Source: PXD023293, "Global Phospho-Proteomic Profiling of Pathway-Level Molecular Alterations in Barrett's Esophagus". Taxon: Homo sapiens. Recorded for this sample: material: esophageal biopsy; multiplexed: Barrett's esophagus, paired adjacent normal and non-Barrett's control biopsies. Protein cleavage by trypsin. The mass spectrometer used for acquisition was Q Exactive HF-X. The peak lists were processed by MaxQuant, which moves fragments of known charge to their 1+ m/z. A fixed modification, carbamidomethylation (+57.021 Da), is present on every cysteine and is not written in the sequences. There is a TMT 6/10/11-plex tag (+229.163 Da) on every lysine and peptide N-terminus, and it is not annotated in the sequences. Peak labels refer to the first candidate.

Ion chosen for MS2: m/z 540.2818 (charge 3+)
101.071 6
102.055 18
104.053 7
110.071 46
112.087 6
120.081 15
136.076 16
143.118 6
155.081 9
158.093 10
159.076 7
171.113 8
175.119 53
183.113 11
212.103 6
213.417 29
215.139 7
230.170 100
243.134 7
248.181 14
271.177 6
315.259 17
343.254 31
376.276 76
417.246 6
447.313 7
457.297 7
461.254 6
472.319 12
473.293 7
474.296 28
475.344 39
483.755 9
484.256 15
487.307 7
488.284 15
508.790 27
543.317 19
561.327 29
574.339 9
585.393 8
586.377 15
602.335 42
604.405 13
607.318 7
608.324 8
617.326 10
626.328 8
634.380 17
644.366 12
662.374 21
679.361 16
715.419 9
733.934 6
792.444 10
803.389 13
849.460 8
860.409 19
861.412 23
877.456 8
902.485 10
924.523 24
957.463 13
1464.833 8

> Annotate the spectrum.
175.119 -> y1 +R, 417.246 -> y3 +IE, 488.284 -> y4 +A, 617.326 -> y5 +E, 803.389 -> y7 +GE, 860.409 -> y8 +G, 957.463 -> y9 +P, 343.254 -> b1 +I, 474.296 -> b2 +M, 561.327 -> b3 +S, 662.374 -> b4 +T, 158.093 -> y1-NH3, 543.317 -> b3-H2O, 644.366 -> b4-H2O, 315.259 -> a1, 634.380 -> a4, 212.103 -> PGG internal, 102.055 -> immonium E, 104.053 -> immonium M, 112.087 -> immonium R-NH3, 230.170 -> intact tag

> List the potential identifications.
IMSTPGGEEAIER (very strong, 99%)

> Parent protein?
Kinesin-like protein KIF1B (KIF1B, O60333), residues 464 to 476.